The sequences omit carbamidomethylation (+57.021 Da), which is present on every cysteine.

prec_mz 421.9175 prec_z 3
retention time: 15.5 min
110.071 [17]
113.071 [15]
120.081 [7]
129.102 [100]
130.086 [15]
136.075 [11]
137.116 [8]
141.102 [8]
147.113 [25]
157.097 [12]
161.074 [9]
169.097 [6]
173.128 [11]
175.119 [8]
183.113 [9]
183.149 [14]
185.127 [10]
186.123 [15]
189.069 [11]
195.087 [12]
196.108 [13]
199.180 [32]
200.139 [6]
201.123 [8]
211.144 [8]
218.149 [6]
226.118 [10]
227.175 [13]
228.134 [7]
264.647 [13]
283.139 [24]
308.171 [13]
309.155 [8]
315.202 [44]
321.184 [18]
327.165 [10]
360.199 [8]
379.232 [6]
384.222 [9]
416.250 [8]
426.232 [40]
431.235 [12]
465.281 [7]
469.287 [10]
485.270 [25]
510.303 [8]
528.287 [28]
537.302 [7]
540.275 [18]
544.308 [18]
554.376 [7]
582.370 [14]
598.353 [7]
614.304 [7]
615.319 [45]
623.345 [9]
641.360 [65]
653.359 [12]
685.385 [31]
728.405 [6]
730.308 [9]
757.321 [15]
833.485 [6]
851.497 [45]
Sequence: INGKPLPGATPAK
Reliability: confident, 99%
Mods: none; Monoisotopic mass: 1262.7347 Da; Backbone bonds with an ion: 10 of 12; Protein: tRNA selenocysteine 1-associated protein 1 (TRNAU1AP, Q9NX07); Protein positions: 65-77; Measured neutral mass: 1262.731 Da; Residues the ladder does not order: G3-K4, G8-A9
Interpreted peaks:
ion	m/z
y1-H2O	129.102
y7	641.360
y9	851.497
y3	315.202
y1	147.113
y6	544.308
y7++	321.184
y1-NH3	130.086
internal-PGA	226.118
internal-PGAT	327.165
y12+++	384.222
y7-H2O	623.345
y2-NH3	201.123
y4	416.250
b5	510.303
b2	228.134
internal-PLPGAT	537.302
a2	200.139
y2	218.149
y9-H2O	833.485

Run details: The specimen is from Homo sapiens. Sample details: strain: HEK293; material: cells; extract: total proteome; method: SILAC labelling; fraction: 02. The enzyme used for digestion was trypsin. Precursor fragmentation: HCD.